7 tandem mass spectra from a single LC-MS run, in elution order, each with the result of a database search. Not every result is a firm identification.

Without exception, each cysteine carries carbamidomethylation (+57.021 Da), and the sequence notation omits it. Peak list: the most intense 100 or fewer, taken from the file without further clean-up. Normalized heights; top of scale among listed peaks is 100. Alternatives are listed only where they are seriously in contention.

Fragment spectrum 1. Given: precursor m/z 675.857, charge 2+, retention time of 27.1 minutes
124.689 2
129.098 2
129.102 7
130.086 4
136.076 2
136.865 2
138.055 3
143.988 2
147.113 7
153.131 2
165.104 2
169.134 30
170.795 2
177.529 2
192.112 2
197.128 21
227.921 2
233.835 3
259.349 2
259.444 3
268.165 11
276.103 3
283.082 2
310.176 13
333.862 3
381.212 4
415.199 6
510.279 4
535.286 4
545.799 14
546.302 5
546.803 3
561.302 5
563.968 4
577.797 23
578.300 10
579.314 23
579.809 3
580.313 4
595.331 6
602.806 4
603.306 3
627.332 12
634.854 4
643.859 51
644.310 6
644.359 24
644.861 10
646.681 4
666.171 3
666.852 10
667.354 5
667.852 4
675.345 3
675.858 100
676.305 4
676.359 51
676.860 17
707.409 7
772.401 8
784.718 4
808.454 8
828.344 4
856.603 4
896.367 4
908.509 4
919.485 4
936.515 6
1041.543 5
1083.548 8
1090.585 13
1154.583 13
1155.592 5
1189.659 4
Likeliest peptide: no confident match
Precursor neutral mass: 1349.699 Da

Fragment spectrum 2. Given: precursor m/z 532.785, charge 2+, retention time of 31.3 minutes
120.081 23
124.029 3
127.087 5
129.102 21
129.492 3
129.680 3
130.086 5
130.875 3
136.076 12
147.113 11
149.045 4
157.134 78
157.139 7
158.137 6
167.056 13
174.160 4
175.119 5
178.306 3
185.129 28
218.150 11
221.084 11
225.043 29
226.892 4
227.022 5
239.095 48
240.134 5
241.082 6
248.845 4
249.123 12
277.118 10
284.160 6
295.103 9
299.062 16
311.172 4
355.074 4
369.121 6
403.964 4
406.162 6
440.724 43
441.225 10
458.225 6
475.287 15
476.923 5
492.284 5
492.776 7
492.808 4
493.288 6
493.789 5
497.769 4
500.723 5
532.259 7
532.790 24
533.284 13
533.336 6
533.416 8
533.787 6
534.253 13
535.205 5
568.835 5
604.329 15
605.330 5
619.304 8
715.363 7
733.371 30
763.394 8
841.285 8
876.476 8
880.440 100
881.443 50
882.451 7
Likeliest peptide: AIFEEEKAK
Confidence: probable
Could also be: n/a
Molecular formula: C48H77N11O16
Calculated monoisotopic mass: 1063.5550 Da
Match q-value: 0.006
Precursor neutral mass: 1063.555 Da
Peak assignments: 120.081 Imm-F, 129.102 y1-H2O, 130.086 y1-NH3, 147.113 y1, 157.134 a2, 158.137 a2 isotope, 185.129 b2, 218.150 y2, 249.123 int. FE-CO, 277.118 int. FE, 406.162 int. FEE, 440.724 y7^2+, 441.225 y7^2+ isotope, 458.225 int. EEKA, 475.287 y4, 535.205 int. FEEE, 604.329 y5, 605.330 y5 isotope, 715.363 y6-H2O, 733.371 y6, 880.440 y7, 881.443 y7 isotope, 882.451 y7 2nd isotope

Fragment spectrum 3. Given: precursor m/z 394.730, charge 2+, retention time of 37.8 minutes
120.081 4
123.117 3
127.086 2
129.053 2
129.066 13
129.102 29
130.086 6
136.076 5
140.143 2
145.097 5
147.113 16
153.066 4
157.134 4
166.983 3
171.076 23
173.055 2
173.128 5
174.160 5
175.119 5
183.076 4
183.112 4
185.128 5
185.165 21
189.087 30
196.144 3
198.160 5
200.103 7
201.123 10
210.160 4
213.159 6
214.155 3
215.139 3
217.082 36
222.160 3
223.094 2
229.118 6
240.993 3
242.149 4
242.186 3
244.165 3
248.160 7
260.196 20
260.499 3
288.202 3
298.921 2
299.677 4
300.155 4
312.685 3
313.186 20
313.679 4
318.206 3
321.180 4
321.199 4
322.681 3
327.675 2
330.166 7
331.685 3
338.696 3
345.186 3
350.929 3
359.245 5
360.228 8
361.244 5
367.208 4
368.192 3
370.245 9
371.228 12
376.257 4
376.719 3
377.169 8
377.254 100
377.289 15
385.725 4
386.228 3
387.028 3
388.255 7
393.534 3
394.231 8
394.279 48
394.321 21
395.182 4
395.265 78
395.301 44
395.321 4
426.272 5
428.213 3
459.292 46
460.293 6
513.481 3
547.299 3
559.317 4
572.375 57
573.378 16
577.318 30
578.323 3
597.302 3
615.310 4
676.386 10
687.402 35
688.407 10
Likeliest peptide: TDLAQLK
Confidence: probable
Could also be: n/a
Molecular formula: C34H61N9O12
Calculated monoisotopic mass: 787.4440 Da
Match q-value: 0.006
Precursor neutral mass: 787.445 Da
Peak assignments: 129.102 y1-H2O, 130.086 y1-NH3, 147.113 y1, 189.087 a2, 217.082 b2, 242.186 y2-H2O, 260.196 y2, 300.155 int. DLA, 313.186 int. LAQ, 330.166 b3, 370.245 y3-H2O, 371.228 y3-NH3, 385.725 prec-H2O^2+, 386.228 prec-H2O^2+ isotope, 388.255 y3, 426.272 int. LAQL, 428.213 int. DLAQ, 459.292 y4, 460.293 y4 isotope, 572.375 y5, 573.378 y5 isotope, 687.402 y6, 688.407 y6 isotope

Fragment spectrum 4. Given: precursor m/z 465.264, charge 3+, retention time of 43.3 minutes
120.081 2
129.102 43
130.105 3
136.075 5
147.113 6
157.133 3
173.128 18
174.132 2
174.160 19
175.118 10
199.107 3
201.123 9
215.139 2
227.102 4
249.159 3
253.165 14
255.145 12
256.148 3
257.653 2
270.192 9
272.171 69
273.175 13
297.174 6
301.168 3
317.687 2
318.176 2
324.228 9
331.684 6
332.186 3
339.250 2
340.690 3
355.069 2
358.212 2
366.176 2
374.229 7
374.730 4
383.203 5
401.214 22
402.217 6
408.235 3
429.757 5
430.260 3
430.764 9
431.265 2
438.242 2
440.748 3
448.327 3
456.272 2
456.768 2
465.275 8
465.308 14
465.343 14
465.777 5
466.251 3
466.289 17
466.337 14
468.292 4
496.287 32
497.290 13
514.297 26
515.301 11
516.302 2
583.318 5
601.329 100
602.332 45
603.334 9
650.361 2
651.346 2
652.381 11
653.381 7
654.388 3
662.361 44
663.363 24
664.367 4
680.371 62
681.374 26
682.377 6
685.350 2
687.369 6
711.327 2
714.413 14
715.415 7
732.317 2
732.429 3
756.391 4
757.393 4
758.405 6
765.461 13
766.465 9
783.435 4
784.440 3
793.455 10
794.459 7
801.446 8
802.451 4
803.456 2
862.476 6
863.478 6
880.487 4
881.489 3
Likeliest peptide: no peptide assigned
Precursor neutral mass: 1392.770 Da

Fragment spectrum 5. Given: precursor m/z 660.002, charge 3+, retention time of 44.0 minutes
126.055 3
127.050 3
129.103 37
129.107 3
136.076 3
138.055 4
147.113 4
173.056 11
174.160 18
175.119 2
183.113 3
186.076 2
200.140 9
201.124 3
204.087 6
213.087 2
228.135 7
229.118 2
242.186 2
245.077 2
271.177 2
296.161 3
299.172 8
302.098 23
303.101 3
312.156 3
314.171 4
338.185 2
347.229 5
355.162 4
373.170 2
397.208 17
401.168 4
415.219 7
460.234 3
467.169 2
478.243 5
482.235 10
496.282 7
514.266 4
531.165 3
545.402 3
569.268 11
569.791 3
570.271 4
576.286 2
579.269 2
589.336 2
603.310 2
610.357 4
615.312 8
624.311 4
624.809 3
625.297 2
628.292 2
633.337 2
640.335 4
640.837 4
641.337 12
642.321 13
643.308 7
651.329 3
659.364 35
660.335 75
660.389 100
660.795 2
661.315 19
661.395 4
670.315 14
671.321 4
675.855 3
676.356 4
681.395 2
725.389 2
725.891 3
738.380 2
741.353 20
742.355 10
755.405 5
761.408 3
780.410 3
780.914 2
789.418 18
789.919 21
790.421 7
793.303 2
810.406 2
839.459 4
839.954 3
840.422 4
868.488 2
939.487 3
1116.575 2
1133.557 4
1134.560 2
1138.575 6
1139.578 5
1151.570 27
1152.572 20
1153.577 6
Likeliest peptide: no peptide assigned
Precursor neutral mass: 1976.984 Da

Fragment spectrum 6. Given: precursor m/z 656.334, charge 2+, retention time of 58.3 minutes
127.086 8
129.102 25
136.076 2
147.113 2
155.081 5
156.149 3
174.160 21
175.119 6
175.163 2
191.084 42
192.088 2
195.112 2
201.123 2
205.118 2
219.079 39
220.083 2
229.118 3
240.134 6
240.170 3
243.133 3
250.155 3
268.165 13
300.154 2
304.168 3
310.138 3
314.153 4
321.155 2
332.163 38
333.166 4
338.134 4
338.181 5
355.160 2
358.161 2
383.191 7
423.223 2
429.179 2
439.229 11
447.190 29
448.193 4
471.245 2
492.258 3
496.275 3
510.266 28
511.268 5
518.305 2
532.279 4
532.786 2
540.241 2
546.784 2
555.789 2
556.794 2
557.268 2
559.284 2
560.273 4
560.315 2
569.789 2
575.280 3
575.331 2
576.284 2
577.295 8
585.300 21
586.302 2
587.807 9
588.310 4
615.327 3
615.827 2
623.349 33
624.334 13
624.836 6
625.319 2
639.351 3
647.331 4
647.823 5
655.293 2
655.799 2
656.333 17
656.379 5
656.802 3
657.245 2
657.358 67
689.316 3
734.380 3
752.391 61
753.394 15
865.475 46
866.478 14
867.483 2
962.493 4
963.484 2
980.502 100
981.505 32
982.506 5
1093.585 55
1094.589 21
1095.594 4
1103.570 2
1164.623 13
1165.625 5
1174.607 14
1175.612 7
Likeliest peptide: LALDM[Oxidation]EIATYR
Confidence: probable
Could also be: n/a
Molecular formula: C57H94N14O19S
Calculated monoisotopic mass: 1310.6540 Da
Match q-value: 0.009
Precursor neutral mass: 1310.653 Da
Peak assignments: 136.076 Imm-Y, 175.119 y1, 300.154 int. ALD, 321.155 y2-NH3, 338.181 y2, 439.229 y3, 447.190 int. ALDM[Oxidation], 448.193 int. ALDM[Oxidation] isotope, 492.258 y4-H2O, 496.275 b5-CH4SO, 510.266 y4, 511.268 y4 isotope, 532.279 a5, 560.273 b5, 623.349 y5, 624.334 prec-CH4SO^2+, 624.836 prec-CH4SO^2+ isotope, 625.319 b6-CH4SO, 647.331 prec-H2O^2+, 647.823 prec-NH3^2+, 656.333 prec^2+, 689.316 b6, 734.380 y6-H2O, 752.391 y6, 753.394 y6 isotope

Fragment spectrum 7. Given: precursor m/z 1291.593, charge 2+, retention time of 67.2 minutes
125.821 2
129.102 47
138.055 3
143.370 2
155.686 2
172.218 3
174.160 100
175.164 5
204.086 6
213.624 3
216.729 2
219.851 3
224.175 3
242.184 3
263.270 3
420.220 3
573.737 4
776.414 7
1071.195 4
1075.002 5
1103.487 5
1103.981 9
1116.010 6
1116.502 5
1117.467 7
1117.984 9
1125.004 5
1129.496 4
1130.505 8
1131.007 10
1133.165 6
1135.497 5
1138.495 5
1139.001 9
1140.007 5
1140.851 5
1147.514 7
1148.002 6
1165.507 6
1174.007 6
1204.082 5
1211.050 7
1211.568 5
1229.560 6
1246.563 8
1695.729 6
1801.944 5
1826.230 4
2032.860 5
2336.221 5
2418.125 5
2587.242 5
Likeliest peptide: not identified
Precursor neutral mass: 2581.171 Da

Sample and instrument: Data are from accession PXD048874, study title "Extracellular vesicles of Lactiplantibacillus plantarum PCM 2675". EVs from cells on MRS agar by differential centrifugation; 20 µg protein in SDS Tris buffer, sonicated, TCA precipitated, Trypsin/Lys-C digested; nanoLC (UltiMate 3000) with Q Exactive HF, data-dependent MS/MS. The sample: organism: Lactiplantibacillus plantarum; strain: PCM 2675; material: extracellular vesicles; medium: MRS agar. Enzymatic digestion was performed using trypsin. Mass spectrometer: Q Exactive HF.